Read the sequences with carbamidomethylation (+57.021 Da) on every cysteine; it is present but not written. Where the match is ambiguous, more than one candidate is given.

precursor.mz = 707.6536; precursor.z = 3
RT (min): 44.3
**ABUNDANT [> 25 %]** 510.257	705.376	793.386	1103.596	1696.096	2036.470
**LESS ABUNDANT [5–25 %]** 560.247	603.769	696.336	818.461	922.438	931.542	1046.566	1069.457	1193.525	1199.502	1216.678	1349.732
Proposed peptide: DLVFFQNGMM(ox)EPWFESK, 0.85; alternatively another sequence or form, 0.15
PTMs: oxidation on M10
Elemental formula: C98H137N21O28S2
Calculated mass: 2119.9383 Da
Precursor error: +0.3 ppm
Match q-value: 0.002
Order taken from the database: D1-M9, F14-K17
Ion assignments:
510.26 y4
696.34 y5
793.39 y6
922.44 y7
1069.46 y8
1199.50 b10
1193.53 y10-CH4SO
560.25 int EPWF

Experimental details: The sample under study is from Arabidopsis thaliana. Conditions of this sample: strain: Col-0; time: 2.5 weeks growth; medium: soil, 16 hour photoperiod. The enzyme used for digestion was trypsin. MS instrument: Q Exactive.